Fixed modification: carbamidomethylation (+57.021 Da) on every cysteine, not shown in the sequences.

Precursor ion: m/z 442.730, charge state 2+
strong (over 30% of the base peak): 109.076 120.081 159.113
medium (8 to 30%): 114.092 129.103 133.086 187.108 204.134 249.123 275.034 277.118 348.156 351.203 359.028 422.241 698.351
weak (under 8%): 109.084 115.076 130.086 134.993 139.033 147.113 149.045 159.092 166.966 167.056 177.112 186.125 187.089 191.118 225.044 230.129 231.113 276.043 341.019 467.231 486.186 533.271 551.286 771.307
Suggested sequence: SVFEAFGK
Confidence: 0.99
Runners-up: -
Mods: none | Formula: C42H61N9O12 | Monoisotopic mass: 883.4440 Da | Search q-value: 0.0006 | Taxon: Mus musculus | Order not shown by the fragments: S1-V2
Annotated peaks: a2 at 159.113, immonium F at 120.081, y6 at 698.351, y2 at 204.134, y4 at 422.241, internal FEA at 348.156, y3 at 351.203, internal FE at 277.118, b2 at 187.108, y1-H2O at 129.103, internal FE-CO at 249.123, y1 at 147.113, y5 at 551.286, y1-NH3 at 130.086, y2-H2O at 186.125, y5-H2O at 533.271

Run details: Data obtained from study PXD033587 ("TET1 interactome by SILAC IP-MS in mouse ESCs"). The sample analysed here came from Mus musculus. Sample conditions: material: embryonic stem cells; silac mix: Tet1 FLAG IP (light) vs empty vector IP (heavy). The enzyme used for digestion was trypsin. MS2 spectra: HCD, acquired on LTQ Orbitrap Velos.